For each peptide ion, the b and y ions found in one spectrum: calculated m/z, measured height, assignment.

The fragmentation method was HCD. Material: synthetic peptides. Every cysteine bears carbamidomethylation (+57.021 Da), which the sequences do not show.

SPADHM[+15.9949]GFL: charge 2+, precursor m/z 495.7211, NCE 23
132.102 / 33 "y(1)"
185.092 / 26 "b(2)"
256.129 / 8 "b(3)"
279.170 / 14 "y(2)"
328.129 / 1 "b(6)(2+)"
336.192 / 3 "y(3)"
356.640 / 9 "b(7)(2+)"
371.156 / 4 "b(4)"
403.679 / 7 "y(7)(2+)"
430.174 / 85 "b(8)(2+)"
452.205 / 100 "y(8)(2+)"
483.227 / 7 "y(4)"
508.215 / 9 "b(5)"
620.286 / 6 "y(5)"
655.250 / 6 "b(6)"
712.272 / 22 "b(7)"
735.313 / 17 "y(6)"
806.350 / 58 "y(7)"
859.340 / 55 "b(8)"
903.403 / 6 "y(8)"

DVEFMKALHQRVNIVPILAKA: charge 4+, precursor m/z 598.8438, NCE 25
215.103 / 20 "b(2)"
218.150 / 7 "y(2)"
289.187 / 4 "y(3)"
306.708 / 28 "y(6)(2+)"
344.145 / 5 "b(3)"
356.242 / 1 "y(7)(2+)"
402.271 / 5 "y(4)"
486.968 / 2 "y(13)(3+)"
491.214 / 1 "b(4)"
515.355 / 3 "y(5)"
523.605 / 5 "b(13)(3+)"
536.268 / 2 "b(9)(2+)"
548.342 / 1 "y(15)(3+)"
561.300 / 39 "b(14)(3+)"
591.040 / 3 "y(16)(3+)"
594.322 / 66 "b(15)(3+)"
597.390 / 1 "y(11)(2+)"
612.408 / 74 "y(6)"
626.673 / 7 "b(16)(3+)"
634.721 / 8 "y(17)(3+)"
661.419 / 4 "y(12)(2+)"
664.368 / 3 "b(17)(3+)"
683.743 / 33 "y(18)(3+)"
702.063 / 4 "b(18)(3+)"
711.476 / 1 "y(7)"
725.742 / 2 "b(19)(3+)"
726.758 / 100 "y(19)(3+)"
727.882 / 1 "b(12)(2+)"
729.949 / 3 "y(13)(2+)"
759.780 / 1 "y(20)(3+)"
784.904 / 7 "b(13)(2+)"
786.491 / 1 "y(14)(2+)"
821.386 / 1 "b(7)"
841.446 / 44 "b(14)(2+)"
890.980 / 19 "b(15)(2+)"
934.470 / 1 "b(8)"
996.048 / 9 "b(17)(2+)"
1052.590 / 3 "b(18)(2+)"

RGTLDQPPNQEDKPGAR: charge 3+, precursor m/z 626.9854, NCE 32
158.092 / 1 "b(3)(2+)"
175.119 / 4 "y(1)"
200.619 / 1 "y(4)(2+)"
214.130 / 1 "b(2)"
214.634 / 1 "b(4)(2+)"
246.156 / 1 "y(2)"
264.666 / 7 "y(5)(2+)"
272.148 / 3 "b(5)(2+)"
303.178 / 2 "y(3)"
315.178 / 2 "b(3)"
322.180 / 2 "y(6)(2+)"
336.177 / 6 "b(6)(2+)"
384.704 / 4 "b(7)(2+)"
386.701 / 1 "y(7)(2+)"
400.230 / 36 "y(4)"
428.262 / 7 "b(4)"
433.230 / 1 "b(8)(2+)"
450.730 / 2 "y(8)(2+)"
490.251 / 2 "b(9)(2+)"
507.752 / 1 "y(9)(2+)"
528.325 / 20 "y(5)"
543.289 / 58 "b(5)"
554.281 / 3 "b(10)(2+)"
556.278 / 8 "y(10)(2+)"
604.805 / 57 "y(11)(2+)"
618.802 / 1 "b(11)(2+)"
643.352 / 21 "y(6)"
668.834 / 1 "y(12)(2+)"
671.347 / 100 "b(6)"
676.315 / 1 "b(12)(2+)"
726.347 / 1 "y(13)(2+)"
768.400 / 2 "b(7)"
772.395 / 12 "y(7)"
788.889 / 1 "b(14)(2+)"
861.924 / 1 "y(16)(2+)"
900.453 / 7 "y(8)"
979.496 / 6 "b(9)"
1014.496 / 6 "y(9)"
1107.554 / 1 "b(10)"
1111.549 / 17 "y(10)"
1208.602 / 3 "y(11)"
1236.597 / 1 "b(11)"
1351.624 / 3 "b(12)"

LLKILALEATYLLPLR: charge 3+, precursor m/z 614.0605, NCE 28
175.119 / 8 "y(1)"
227.175 / 6 "b(2)"
355.270 / 8 "b(3)"
385.256 / 72 "y(3)"
447.805 / 15 "b(8)(2+)"
498.340 / 77 "y(4)"
611.424 / 100 "y(5)"
652.476 / 17 "b(6)"
765.560 / 14 "b(7)"
774.487 / 52 "y(6)"
875.535 / 31 "y(7)"
894.602 / 8 "b(8)"
946.572 / 12 "y(8)"
965.639 / 13 "b(9)"
1066.687 / 16 "b(10)"

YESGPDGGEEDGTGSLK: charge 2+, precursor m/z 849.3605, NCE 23
147.113 / 4 "y(1)"
260.197 / 3 "y(2)"
293.113 / 17 "b(2)"
347.229 / 2 "y(3)"
380.145 / 8 "b(3)"
404.250 / 5 "y(4)"
437.167 / 5 "b(4)"
505.298 / 1 "y(5)"
534.219 / 1 "b(5)"
562.320 / 8 "y(6)"
631.281 / 18 "y(13)(2+)"
649.246 / 9 "b(6)"
659.792 / 18 "y(14)(2+)"
677.346 / 6 "y(7)"
703.307 / 100 "y(15)(2+)"
706.268 / 3 "b(7)"
763.289 / 2 "b(8)"
767.829 / 6 "y(16)(2+)"
806.389 / 7 "y(8)"
892.332 / 3 "b(9)"
935.432 / 4 "y(9)"
992.453 / 7 "y(10)"
1021.375 / 2 "b(10)"
1049.475 / 15 "y(11)"
1136.401 / 3 "b(11)"
1164.501 / 3 "y(12)"
1261.554 / 11 "y(13)"
1294.471 / 1 "b(13)"
1318.576 / 8 "y(14)"
1351.492 / 1 "b(14)"
1405.608 / 12 "y(15)"
1438.524 / 1 "b(15)"
1551.608 / 1 "b(16)"

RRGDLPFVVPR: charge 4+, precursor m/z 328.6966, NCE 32
136.589 / 2 "y(2)(2+)"
157.108 / 1 "b(2)(2+)"
175.119 / 29 "y(1)"
185.619 / 1 "b(3)(2+)"
186.124 / 1 "y(3)(2+)"
243.133 / 100 "b(4)(2+)"
272.172 / 54 "y(2)"
299.675 / 38 "b(5)(2+)"
309.192 / 1 "y(5)(2+)"
313.210 / 2 "b(2)"
348.201 / 35 "b(6)(2+)"
371.240 / 21 "y(3)"
421.735 / 44 "b(7)(2+)"
470.309 / 16 "y(4)"
471.269 / 3 "b(8)(2+)"
471.774 / 2 "y(8)(2+)"
485.258 / 4 "b(4)"
598.342 / 2 "b(5)"
617.377 / 2 "y(5)"
695.395 / 2 "b(6)"
842.463 / 5 "b(7)"

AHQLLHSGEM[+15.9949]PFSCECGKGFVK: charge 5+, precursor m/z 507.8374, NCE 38
147.113 / 48 "y(1)"
197.128 / 5 "y(3)(2+)"
209.103 / 75 "b(2)"
246.181 / 13 "y(2)"
337.162 / 22 "b(3)"
350.698 / 14 "b(6)(2+)"
374.178 / 3 "b(10)(3+)"
393.250 / 2 "y(3)"
394.214 / 9 "b(7)(2+)"
398.213 / 3 "y(7)(2+)"
422.725 / 17 "b(8)(2+)"
462.734 / 2 "y(8)(2+)"
487.246 / 100 "b(9)(2+)"
542.749 / 12 "y(9)(2+)"
560.764 / 28 "b(10)(2+)"
563.330 / 12 "b(5)"
578.366 / 3 "y(5)"
586.265 / 22 "y(10)(2+)"
635.388 / 10 "y(6)"
659.800 / 4 "y(11)(2+)"
700.389 / 6 "b(6)"
708.326 / 4 "y(12)(2+)"
787.421 / 3 "b(7)"
795.418 / 16 "y(7)"
924.461 / 12 "y(8)"
973.485 / 4 "b(9)"
1084.491 / 2 "y(9)"
1171.523 / 5 "y(10)"

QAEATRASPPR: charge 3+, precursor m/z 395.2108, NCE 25
175.119 / 8 "y(1)"
185.116 / 6 "y(3)(2+)"
200.103 / 2 "b(2)"
272.172 / 6 "y(2)"
342.201 / 10 "y(6)(2+)"
369.224 / 31 "y(3)"
392.725 / 46 "y(7)(2+)"
428.243 / 100 "y(8)(2+)"
456.257 / 6 "y(4)"
492.765 / 86 "y(9)(2+)"
527.294 / 7 "y(5)"
528.283 / 31 "y(10)(2+)"

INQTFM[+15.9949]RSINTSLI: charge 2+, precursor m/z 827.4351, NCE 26
132.102 / 4 "y(1)"
228.134 / 35 "b(2)"
245.186 / 59 "y(2)"
332.218 / 17 "y(3)"
356.193 / 30 "b(3)"
433.266 / 16 "y(4)"
457.241 / 15 "b(4)"
497.742 / 14 "b(8)(2+)"
547.309 / 17 "y(5)"
554.284 / 13 "b(9)(2+)"
599.318 / 4 "y(10)(2+)"
604.309 / 7 "b(5)"
611.306 / 61 "b(10)(2+)"
661.830 / 100 "b(11)(2+)"
705.346 / 81 "b(12)(2+)"
713.872 / 11 "y(12)(2+)"
751.344 / 6 "b(6)"
761.888 / 41 "b(13)(2+)"
770.893 / 8 "y(13)(2+)"
903.526 / 14 "y(8)"
907.445 / 15 "b(7)"
994.477 / 27 "b(8)"
1050.561 / 15 "y(9)"
1107.562 / 98 "b(9)"
1197.630 / 25 "y(10)"
1221.604 / 44 "b(10)"
1298.677 / 25 "y(11)"
1322.652 / 28 "b(11)"
1409.684 / 34 "b(12)"
1426.736 / 13 "y(12)"
1522.768 / 4 "b(13)"

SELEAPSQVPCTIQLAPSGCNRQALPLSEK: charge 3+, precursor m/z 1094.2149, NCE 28
147.113 / 7 "y(1)"
217.082 / 32 "b(2)"
330.166 / 20 "b(3)"
363.187 / 8 "y(3)"
459.209 / 17 "b(4)"
530.246 / 13 "b(5)"
573.324 / 36 "y(5)"
627.298 / 5 "b(6)"
778.896 / 18 "y(14)(2+)"
814.415 / 9 "y(15)(2+)"
934.986 / 6 "y(17)(2+)"
941.457 / 15 "b(9)"
1038.510 / 5 "b(10)"
1170.594 / 100 "y(21)(2+)"
1220.128 / 13 "y(22)(2+)"
1284.157 / 4 "y(23)(2+)"
1327.673 / 9 "y(24)(2+)"
1376.199 / 49 "y(25)(2+)"
1411.718 / 12 "y(26)(2+)"
1476.239 / 4 "y(27)(2+)"
1532.781 / 5 "y(28)(2+)"
1556.785 / 27 "y(14)"
1627.822 / 9 "y(15)"
1740.906 / 6 "y(16)"

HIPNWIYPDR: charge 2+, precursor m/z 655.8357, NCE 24
175.119 / 3 "y(1)"
251.150 / 60 "b(2)"
387.199 / 1 "y(3)"
462.246 / 1 "b(4)"
511.266 / 1 "b(8)(2+)"
530.764 / 5 "y(8)(2+)"
550.262 / 2 "y(4)"
587.306 / 4 "y(9)(2+)"
648.325 / 1 "b(5)"
663.346 / 1 "y(5)"
761.409 / 1 "b(6)"
849.425 / 1 "y(6)"
924.473 / 1 "b(7)"
963.468 / 1 "y(7)"
1060.521 / 100 "y(8)"
1136.552 / 1 "b(9)"
1173.605 / 2 "y(9)"

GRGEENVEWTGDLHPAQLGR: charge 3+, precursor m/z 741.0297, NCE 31
175.119 / 3 "y(1)"
232.140 / 2 "y(2)"
321.190 / 6 "y(6)(2+)"
322.143 / 1 "b(6)(2+)"
345.224 / 2 "y(3)"
371.678 / 1 "b(7)(2+)"
389.720 / 14 "y(7)(2+)"
400.194 / 1 "b(4)"
436.199 / 1 "b(8)(2+)"
446.262 / 8 "y(8)(2+)"
473.283 / 2 "y(4)"
503.775 / 2 "y(9)(2+)"
529.237 / 5 "b(5)"
529.239 / 5 "b(9)(2+)"
532.286 / 4 "y(10)(2+)"
544.320 / 4 "y(5)"
579.762 / 3 "b(10)(2+)"
582.810 / 4 "y(11)(2+)"
641.373 / 100 "y(6)"
643.279 / 6 "b(6)"
665.787 / 3 "b(12)(2+)"
675.849 / 5 "y(12)(2+)"
722.329 / 3 "b(13)(2+)"
740.371 / 7 "y(13)(2+)"
742.348 / 9 "b(7)"
778.432 / 14 "y(7)"
790.858 / 19 "b(14)(2+)"
839.384 / 2 "b(15)(2+)"
871.390 / 23 "b(8)"
874.903 / 3 "b(16)(2+)"
891.516 / 4 "y(8)"
938.932 / 1 "b(17)(2+)"
995.474 / 2 "b(18)(2+)"
1004.480 / 9 "y(18)(2+)"
1006.543 / 2 "y(9)"
1057.470 / 6 "b(9)"
1063.564 / 9 "y(10)"
1158.517 / 2 "b(10)"
1164.612 / 7 "y(11)"
1330.566 / 22 "b(12)"
1350.691 / 3 "y(12)"
1443.650 / 16 "b(13)"